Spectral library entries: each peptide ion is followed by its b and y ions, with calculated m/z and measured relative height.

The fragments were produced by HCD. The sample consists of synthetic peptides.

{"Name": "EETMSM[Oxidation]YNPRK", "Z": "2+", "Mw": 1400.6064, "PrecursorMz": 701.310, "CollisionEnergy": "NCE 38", "ms2": {"147.113": [0.077, "y1"], "259.092": [0.577, "b2"], "303.214": [0.058, "y2"], "360.140": [0.327, "b3"], "400.267": [1.000, "y3"], "456.224": [0.250, "y7(2+)"], "514.310": [0.558, "y4"], "572.268": [0.058, "y9(2+)"], "636.789": [0.038, "y10(2+)"], "677.373": [0.808, "y5"], "824.408": [0.173, "y6"], "911.440": [0.654, "y7"], "1042.481": [0.173, "y8"], "1143.529": [0.077, "y9"]}}

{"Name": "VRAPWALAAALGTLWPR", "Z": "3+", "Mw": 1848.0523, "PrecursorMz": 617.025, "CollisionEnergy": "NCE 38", "ms2": {"175.119": [0.160, "y1"], "272.172": [0.290, "y2"], "341.195": [0.120, "b6(2+)"], "397.737": [0.360, "b7(2+)"], "424.267": [0.010, "b4"], "433.256": [0.310, "b8(2+)"], "458.251": [0.280, "y3"], "468.774": [0.130, "b9(2+)"], "504.293": [0.010, "b10(2+)"], "571.335": [0.140, "y4"], "610.346": [0.090, "b5"], "672.383": [0.180, "y5"], "681.383": [0.700, "b6"], "729.404": [1.000, "y6"], "794.467": [0.330, "b7"], "842.488": [0.350, "y7"], "865.504": [0.260, "b8"], "913.525": [0.230, "y8"], "936.541": [0.170, "b9"], "984.562": [0.200, "y9"], "1007.578": [0.290, "b10"], "1055.600": [0.100, "y10"]}}

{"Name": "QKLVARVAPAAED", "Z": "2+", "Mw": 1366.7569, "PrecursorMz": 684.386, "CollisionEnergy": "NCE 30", "ms2": {"134.045": [0.080, "y1"], "257.161": [0.120, "b2"], "263.087": [0.100, "y2"], "334.124": [0.100, "y3"], "370.245": [0.260, "b3"], "502.214": [1.000, "y5"], "553.346": [0.130, "b11(2+)"], "617.867": [0.320, "b12(2+)"], "620.356": [0.110, "y12(2+)"], "795.520": [0.150, "b7"], "866.557": [0.650, "b8"], "899.458": [0.400, "y9"], "998.527": [0.570, "y10"], "1034.647": [0.160, "b10"], "1105.684": [0.190, "b11"], "1111.611": [0.820, "y11"]}}

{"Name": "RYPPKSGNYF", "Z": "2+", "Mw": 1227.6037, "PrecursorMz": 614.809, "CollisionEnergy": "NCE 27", "ms2": {"166.086": [0.230, "y1"], "320.172": [1.000, "b2"], "329.150": [0.632, "y2"], "417.224": [0.368, "b3"], "450.738": [0.322, "b8(2+)"], "532.270": [0.816, "b9(2+)"], "642.372": [0.609, "b5"], "786.426": [0.218, "b7"], "900.469": [0.437, "b8"], "909.446": [0.632, "y8"], "1072.510": [0.276, "y9"]}}

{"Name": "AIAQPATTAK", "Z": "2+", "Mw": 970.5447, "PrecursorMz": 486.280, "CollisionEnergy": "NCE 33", "ms2": {"185.128": [0.350, "b2"], "218.150": [0.020, "y2"], "256.166": [0.080, "b3"], "294.671": [0.060, "y6(2+)"], "319.198": [0.070, "y3"], "384.224": [0.020, "b4"], "420.245": [0.090, "y4"], "491.282": [0.050, "y5"], "588.335": [1.000, "y6"], "716.394": [0.040, "y7"], "787.431": [0.400, "y8"]}}